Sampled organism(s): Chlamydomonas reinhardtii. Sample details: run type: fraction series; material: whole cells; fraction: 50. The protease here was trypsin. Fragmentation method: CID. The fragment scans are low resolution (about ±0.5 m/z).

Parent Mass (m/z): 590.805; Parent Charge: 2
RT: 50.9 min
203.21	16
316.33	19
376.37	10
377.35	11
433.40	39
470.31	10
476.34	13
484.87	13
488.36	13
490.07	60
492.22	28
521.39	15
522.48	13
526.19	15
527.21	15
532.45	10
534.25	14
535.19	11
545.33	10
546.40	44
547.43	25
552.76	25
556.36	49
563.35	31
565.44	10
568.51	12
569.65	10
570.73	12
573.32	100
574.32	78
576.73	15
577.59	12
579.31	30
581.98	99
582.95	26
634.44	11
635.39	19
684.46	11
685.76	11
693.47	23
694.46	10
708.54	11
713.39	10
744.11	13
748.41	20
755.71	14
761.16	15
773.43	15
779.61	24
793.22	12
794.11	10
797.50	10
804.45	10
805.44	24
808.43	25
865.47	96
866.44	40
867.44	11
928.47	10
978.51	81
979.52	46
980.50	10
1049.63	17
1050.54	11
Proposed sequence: MALGDFLGASAK
Conf.: 0.99
Modified residues: none; Molecular formula: C52H85N13O16S; Share of listed intensity explained: 47%; Cleavages seen: 8 of 11; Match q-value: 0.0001; Protein match: Uncharacterized protein (CHLRE_16g688050v5, A0A2K3CUK8); Position in protein: 45-56; Protein's organism: Chlamydomonas reinhardtii; Neutral mass: 1179.595 Da
Interpreted peaks: 581.98 (precursor-H2O 2+); 865.47 (y9); 978.51 (y10); 490.07 (y10 2+); 979.52 (y10 13C); 546.40 (y6); 866.44 (y9 13C); 433.40 (y5 or y9 2+); 808.43 (y8); 805.44 (b8); 693.47 (y7); 748.41 (b7); 316.33 (b3); 635.39 (b6); 1049.63 (y11); 203.21 (b2); 488.36 (b5); 1050.54 (y11 13C); 376.37 (y4); 694.46 (y7 13C); 470.31 (b5-H2O)